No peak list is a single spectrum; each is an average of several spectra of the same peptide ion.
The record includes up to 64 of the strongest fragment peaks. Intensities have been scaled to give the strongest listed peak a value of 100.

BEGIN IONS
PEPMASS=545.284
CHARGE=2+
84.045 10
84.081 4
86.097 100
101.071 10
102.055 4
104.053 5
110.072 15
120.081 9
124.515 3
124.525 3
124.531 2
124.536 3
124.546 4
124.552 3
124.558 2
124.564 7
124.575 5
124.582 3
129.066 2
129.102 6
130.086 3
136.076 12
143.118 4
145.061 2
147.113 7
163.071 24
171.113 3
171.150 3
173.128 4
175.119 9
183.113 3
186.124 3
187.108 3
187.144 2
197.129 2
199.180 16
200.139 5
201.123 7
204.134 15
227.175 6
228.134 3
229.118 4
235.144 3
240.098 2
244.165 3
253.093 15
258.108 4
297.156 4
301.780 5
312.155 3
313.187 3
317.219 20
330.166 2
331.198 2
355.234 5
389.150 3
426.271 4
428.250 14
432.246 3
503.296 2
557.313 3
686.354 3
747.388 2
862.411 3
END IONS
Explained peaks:
  163.071 y2 +SG
  227.175 b2 +IL
  355.234 b3 +Q
  426.271 b4 +A
  557.313 b5 +M
  686.354 b6 +E
  145.061 y2-H2O
  199.180 a2
  313.187 int. LQA
  389.150 int. MEQ
  84.045 immonium E-H2O
  86.097 immonium L/I
  101.071 immonium Q
  102.055 immonium E
  104.053 immonium M
Leading candidate: ILQAMEQISG
Assignment confidence: almost certain
Other candidates: none
Backbone bonds with an ion: 6 of 9; Protein: ATP-dependent RNA helicase HrpA (hrpA, P43329); Residues: 1291-1300; Protein's organism: Escherichia coli; Order taken from the database: Q7-I8, S9-G10

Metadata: The sample was obtained from Escherichia coli. Tandem mass spectra were obtained by HCD.